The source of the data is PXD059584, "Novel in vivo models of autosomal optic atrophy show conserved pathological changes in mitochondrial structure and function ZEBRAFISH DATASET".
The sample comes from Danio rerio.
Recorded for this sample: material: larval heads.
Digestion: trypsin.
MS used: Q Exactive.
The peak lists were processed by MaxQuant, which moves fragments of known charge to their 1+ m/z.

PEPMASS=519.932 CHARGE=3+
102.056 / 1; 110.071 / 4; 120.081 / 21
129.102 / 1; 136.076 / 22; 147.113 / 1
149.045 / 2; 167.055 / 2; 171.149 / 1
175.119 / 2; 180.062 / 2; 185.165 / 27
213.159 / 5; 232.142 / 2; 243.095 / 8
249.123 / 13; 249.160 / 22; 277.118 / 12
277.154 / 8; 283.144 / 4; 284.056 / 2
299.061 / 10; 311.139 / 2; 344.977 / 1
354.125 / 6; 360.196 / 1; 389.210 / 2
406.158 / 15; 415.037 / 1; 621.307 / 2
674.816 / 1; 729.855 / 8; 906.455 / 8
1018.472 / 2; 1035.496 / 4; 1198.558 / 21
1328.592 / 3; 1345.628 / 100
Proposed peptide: VIFYEERNFQGR
Est. probability: 99%
Alternative assignments: none
Modified residues: none; Molecular formula: C71H104N20O20; Calculated monoisotopic mass: 1556.7736 Da; Explained intensity: 68%; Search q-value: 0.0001; Neutral mass: 1556.774 Da; Residues the ladder does not order: N8-F9
Marked peaks:
* 102.06 = E immonium
* 120.08 = F immonium
* 136.08 = Y immonium
* 175.12 = y1
* 185.17 = a2
* 213.16 = b2
* 232.14 = y2
* 283.14 = internal-FY-CO
* 311.14 = internal-FY
* 360.20 = y3
* 389.21 = y6++
* 621.31 = y5
* 729.86 = y11++
* 906.46 = y7
* 1018.47 = y8-NH3
* 1035.50 = y8
* 1198.56 = y9
* 1328.59 = y10-NH3
* 1345.63 = y10